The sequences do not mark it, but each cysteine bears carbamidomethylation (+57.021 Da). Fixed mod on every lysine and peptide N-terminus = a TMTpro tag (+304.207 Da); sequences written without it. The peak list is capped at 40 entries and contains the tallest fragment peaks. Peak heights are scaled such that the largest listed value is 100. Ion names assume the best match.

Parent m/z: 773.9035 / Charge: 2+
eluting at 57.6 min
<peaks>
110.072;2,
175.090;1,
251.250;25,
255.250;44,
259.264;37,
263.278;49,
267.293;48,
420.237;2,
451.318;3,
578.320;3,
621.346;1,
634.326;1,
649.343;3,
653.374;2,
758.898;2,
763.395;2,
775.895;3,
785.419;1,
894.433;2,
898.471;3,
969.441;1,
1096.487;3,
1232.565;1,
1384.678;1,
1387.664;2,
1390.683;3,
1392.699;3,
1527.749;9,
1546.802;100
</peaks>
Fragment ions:
  451.318 y1+ +K
  653.374 y3+ +SD
  898.471 y5+ +NM
  420.237 b1+ +D
  578.320 b3+ +SA
  649.343 b4+ +A
  763.395 b5+ +N
  894.433 b6+ +M
  1096.487 b8+ +SD
  1546.802 prec+
Likeliest peptide: DSAANMSDK, 90%
Mods: only the fixed ones | Calculated monoisotopic mass: 1545.7954 Da | Precursor error: -1.9 ppm | Share of listed intensity explained: 34% | Precursor neutral mass: 1545.792 Da

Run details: The specimen is from Cricetulus griseus. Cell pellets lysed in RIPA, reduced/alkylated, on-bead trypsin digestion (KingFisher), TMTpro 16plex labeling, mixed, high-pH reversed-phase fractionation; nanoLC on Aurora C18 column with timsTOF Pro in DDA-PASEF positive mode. Sample conditions: run type: fraction series; strain: CHO-K1 GS; material: cells; extract: tryptic peptides, high pH reversed-phase fraction; fraction: fraction 2. The peptides come from proteins digested with trypsin. Note that the instrument was timsTOF Pro.